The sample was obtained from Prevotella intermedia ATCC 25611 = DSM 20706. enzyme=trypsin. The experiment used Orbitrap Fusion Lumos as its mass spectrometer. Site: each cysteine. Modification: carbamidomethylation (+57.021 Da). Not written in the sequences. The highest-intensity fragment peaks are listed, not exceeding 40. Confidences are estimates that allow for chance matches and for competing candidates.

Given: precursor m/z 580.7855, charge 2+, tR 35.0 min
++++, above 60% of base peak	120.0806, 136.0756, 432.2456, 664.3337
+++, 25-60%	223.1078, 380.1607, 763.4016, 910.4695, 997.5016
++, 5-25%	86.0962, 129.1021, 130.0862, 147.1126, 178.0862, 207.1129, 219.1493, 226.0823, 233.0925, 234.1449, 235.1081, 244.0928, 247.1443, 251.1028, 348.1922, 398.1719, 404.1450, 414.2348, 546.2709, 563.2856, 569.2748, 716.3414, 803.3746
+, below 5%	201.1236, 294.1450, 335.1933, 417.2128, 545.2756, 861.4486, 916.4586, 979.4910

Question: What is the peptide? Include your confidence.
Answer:
  YSFVTMPTSK - 99%

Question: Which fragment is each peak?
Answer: y1 at 147.1126, y2 at 234.1449, y3 at 335.1933, y4 at 432.2456, y5 at 563.2856, y6 at 664.3337, y7 at 763.4016, y8 at 910.4695, y9 at 997.5016, b2 at 251.1028, b3 at 398.1719, y1-H2O at 129.1021, y1-NH3 at 130.0862, y4-H2O at 414.2348, y5-H2O at 545.2756, y9-H2O at 979.4910, b2-H2O at 233.0925, b3-H2O at 380.1607, a2 at 223.1078, internal VT at 201.1236, internal SF-CO at 207.1129, internal FV-CO at 219.1493, internal SF at 235.1081, internal FV at 247.1443, internal FVT at 348.1922, Imm-F at 120.0806, Imm-Y at 136.0756
Likely co-fragmented peptide: ENLSFCYVK/2 at m/z 580.28, with b2 at 244.0928, y4 at 569.2748, y5 at 716.3414, y6 at 803.3746, y7 at 916.4586